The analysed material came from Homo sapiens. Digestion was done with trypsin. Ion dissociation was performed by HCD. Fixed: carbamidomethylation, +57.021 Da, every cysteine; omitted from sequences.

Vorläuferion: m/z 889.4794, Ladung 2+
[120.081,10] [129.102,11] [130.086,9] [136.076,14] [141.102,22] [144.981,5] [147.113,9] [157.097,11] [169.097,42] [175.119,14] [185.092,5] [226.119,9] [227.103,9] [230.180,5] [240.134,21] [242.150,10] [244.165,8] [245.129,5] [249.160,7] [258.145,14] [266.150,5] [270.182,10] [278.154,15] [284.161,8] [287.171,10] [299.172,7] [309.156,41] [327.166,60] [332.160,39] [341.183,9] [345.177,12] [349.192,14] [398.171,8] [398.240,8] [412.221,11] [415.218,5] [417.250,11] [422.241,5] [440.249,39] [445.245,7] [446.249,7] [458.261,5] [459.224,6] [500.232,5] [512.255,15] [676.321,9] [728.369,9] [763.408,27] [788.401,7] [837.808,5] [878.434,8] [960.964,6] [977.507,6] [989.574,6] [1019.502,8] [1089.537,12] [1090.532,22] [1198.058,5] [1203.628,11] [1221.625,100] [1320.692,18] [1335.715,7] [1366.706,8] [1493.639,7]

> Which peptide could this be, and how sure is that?
(carb)-LTSLVPFVDAFQLER - confident, 99%

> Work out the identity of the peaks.
m/z 1221.625: y10
m/z 327.166: b3-H2O
m/z 440.249: b4-H2O
m/z 763.408: y6
m/z 240.134: b2-H2O
m/z 1320.692: y11
m/z 258.145: b2
m/z 175.119: y1
m/z 345.177: b3
m/z 417.250: y3
m/z 129.102: a1
m/z 157.097: b1
m/z 120.081: imm. F
m/z 242.150: int(QL)
m/z 878.434: y7
m/z 459.224: int(PFVD)
m/z 977.507: y8
m/z 458.261: b4
m/z 245.129: int(PF)

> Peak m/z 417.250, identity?
The signal at m/z 417.250 corresponds to y3, namely the last 3 residues (LER), charge 1+.

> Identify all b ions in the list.
b1, b2, b3 and b4.